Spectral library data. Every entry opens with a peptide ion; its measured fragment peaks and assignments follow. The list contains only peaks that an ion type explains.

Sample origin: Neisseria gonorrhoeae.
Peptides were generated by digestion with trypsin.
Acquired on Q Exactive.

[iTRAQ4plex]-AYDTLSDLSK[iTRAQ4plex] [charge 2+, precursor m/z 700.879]
136.076 6 Y immonium
145.109 42 intact tag
188.152 44 a1
216.147 50 b1
279.098 4 int. YD
291.215 70 y1
316.150 3 int. LSD
351.216 6 a2
360.237 7 y2-H2O
362.134 3 int. YDT-H2O
378.247 72 y2
379.209 14 b2
380.147 4 int. YDT
473.326 5 y3-H2O
491.332 78 y3
494.237 100 b3
567.291 3 a4
577.275 36 b4-H2O
595.285 29 b4
606.359 25 y4
675.380 6 y5-H2O
680.373 4 a5
690.357 10 b5-H2O
693.390 62 y5
708.370 14 b5
777.389 6 b6-H2O
795.403 6 b6
806.473 27 y6
889.510 6 y7-H2O
892.418 9 b7-H2O
907.523 64 y7
910.427 38 b7
1022.552 19 y8
1185.618 51 y9
P(correct): 99%

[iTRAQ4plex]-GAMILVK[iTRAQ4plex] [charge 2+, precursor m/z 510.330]
145.109 18 intact tag
174.136 15 a1
199.181 3 int. IL-CO
202.131 25 b1
203.085 3 int. AM
217.137 5 int. MI-CO
227.174 3 int. IL
245.134 5 int. MI
245.173 19 a2
273.168 45 b2
291.215 100 y1
316.169 4 int. AMI
358.217 2 int. MIL
376.214 33 a3
390.284 54 y2
404.208 87 b3
489.299 16 a4
503.368 52 y3
517.293 59 b4
602.386 3 a5
616.451 23 y4
630.377 24 b5
729.443 6 b6
747.491 11 y5
818.534 9 y6
P(correct): 99%